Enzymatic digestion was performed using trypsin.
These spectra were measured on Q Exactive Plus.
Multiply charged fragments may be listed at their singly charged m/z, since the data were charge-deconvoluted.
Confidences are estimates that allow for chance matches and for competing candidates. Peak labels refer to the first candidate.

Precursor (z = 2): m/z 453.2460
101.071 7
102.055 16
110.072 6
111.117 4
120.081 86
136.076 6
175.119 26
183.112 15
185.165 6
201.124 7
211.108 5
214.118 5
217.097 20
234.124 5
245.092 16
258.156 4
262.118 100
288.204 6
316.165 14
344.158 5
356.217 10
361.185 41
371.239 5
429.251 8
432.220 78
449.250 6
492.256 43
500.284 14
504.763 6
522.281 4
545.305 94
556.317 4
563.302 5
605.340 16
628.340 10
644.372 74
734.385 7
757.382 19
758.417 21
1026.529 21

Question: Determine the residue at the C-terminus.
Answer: Residue: arginine (R).

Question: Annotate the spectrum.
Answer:
Imm-E 102.055
Imm-F 120.081
y1 175.119
int NV 214.118
a2 234.124
b2-NH3 245.092
b2 262.118
b3-NH3 344.158
b3 361.185
y4 432.220
b5 545.305
y6 644.372
y7 758.417

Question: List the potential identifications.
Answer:
1. FNVLAGER | 99%

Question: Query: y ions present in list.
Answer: y1, y4, y6 and y7.

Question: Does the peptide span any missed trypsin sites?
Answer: It has none.

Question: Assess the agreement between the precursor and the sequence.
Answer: The m/z should be 453.2456 in theory, so the error is +0.9 ppm.

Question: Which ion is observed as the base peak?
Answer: The peak at m/z 262.118 is the ion b2, which here means the first 2 residues (FN), charge 1+.